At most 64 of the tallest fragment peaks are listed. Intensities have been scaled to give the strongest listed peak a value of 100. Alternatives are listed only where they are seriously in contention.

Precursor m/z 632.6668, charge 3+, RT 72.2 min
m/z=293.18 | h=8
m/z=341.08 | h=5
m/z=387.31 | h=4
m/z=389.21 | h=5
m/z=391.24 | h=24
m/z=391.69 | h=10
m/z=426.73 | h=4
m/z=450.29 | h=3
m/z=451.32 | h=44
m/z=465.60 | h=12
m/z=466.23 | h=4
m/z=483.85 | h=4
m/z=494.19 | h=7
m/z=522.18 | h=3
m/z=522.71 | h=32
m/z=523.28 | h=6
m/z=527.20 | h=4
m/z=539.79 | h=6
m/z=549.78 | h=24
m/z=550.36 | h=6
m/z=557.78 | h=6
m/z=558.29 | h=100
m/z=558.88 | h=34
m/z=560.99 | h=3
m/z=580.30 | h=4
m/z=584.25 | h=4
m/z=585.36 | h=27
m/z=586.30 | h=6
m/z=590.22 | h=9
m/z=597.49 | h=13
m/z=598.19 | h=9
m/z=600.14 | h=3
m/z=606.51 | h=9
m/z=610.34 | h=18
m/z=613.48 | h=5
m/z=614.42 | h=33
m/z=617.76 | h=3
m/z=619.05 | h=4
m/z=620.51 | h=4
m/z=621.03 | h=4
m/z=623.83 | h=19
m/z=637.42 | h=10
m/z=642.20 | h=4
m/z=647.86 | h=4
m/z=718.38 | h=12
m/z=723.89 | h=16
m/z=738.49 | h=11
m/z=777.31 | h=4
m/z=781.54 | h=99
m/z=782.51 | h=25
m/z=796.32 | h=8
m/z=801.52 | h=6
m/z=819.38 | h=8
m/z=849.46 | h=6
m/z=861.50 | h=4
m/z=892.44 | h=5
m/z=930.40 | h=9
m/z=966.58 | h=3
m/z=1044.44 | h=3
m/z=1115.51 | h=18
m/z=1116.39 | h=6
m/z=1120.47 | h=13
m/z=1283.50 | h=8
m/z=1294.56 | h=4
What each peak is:
y5++ 293.18
y3 387.31
y7++ 391.24
y8++ 426.73
y9++ 483.85
b6++ 522.71
b2 523.28
b7++ 558.29
y5 585.36
y5 isotope 586.30
a3 610.34
y7 781.54
y7 isotope 782.51
b4 801.52
b13++ 861.50
b5 930.40
y9 966.58
b6 1044.44
b7 1115.51
b7 isotope 1116.39
ID: [TMTpro]-MSDYENAPVPTIVR - 0.99
Modifications: a TMTpro tag on the N-terminus | Molecular formula: C77[13C]7H135N19[15N]2O26S | Precursor mass error: +0.1 ppm | Backbone bonds with an ion: 8 of 13 | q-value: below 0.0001 | From protein: Omega-amino acid--pyruvate aminotransferase (KY5_5809c, A0A291QH32) | Residues: 26-39 | Organism: Streptomyces formicae | Neutral mass: 1894.979 Da

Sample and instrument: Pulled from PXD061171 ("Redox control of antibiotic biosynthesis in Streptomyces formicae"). The sample was taken from Streptomyces formicae. Sample details: material: whole-cell biomass; medium: SFM agar; time: 5 days growth. The digestion used trypsin. How were the spectra acquired? On Orbitrap Eclipse, using CID. Low-resolution MS/MS; allow 0.5 m/z on fragment masses.